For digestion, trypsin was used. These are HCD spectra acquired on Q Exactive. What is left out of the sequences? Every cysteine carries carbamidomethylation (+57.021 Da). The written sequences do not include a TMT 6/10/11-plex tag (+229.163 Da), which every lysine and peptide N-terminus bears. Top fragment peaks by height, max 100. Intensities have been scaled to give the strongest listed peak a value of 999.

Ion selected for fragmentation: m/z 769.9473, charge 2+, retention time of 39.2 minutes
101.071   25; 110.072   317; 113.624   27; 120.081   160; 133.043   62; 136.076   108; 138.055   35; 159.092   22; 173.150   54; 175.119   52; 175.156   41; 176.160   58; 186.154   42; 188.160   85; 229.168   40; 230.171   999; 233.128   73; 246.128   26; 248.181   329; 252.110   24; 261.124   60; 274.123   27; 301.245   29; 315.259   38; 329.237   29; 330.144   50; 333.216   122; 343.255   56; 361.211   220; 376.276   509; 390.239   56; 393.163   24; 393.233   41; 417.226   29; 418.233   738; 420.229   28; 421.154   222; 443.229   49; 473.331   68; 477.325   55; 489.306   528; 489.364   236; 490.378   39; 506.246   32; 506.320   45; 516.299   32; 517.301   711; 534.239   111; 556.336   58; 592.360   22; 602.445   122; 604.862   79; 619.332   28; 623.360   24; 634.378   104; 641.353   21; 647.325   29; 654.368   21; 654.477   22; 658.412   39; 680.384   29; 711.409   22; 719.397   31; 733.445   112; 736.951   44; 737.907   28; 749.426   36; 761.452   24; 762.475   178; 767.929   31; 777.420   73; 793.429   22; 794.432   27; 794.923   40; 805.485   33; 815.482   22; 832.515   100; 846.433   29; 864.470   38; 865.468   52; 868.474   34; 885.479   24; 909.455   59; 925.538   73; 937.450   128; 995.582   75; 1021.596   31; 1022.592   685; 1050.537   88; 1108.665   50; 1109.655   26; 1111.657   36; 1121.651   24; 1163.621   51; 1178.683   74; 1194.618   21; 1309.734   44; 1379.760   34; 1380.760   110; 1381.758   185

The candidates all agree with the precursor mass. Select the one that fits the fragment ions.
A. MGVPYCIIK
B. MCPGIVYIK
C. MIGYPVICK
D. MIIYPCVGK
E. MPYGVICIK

A

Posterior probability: 0.99
Peak annotations: 376.276 [y1 +K], 489.364 [y2 +I], 602.445 [y3 +I], 762.475 [y4 +C], 925.538 [y5 +Y], 1022.592 [y6 +P], 1121.651 [y7 +V], 1178.683 [y8 +G], 361.211 [b1 +M], 418.233 [b2 +G], 517.301 [b3 +V], 777.420 [b5 +PY], 937.450 [b6 +C], 1050.537 [b7 +I], 1163.621 [b8 +I], 333.216 [a1], 390.239 [a2], 489.306 [a3], 749.426 [a5], 909.455 [a6], 233.128 [int PY-CO], 246.128 [int CI-CO], 261.124 [int PY], 274.123 [int CI], 421.154 [int PYC], 534.239 [int PYCI], 647.325 [int PYCII], 133.043 [immonium C(cam)], 136.076 [immonium Y], 230.171 [cleaved tag]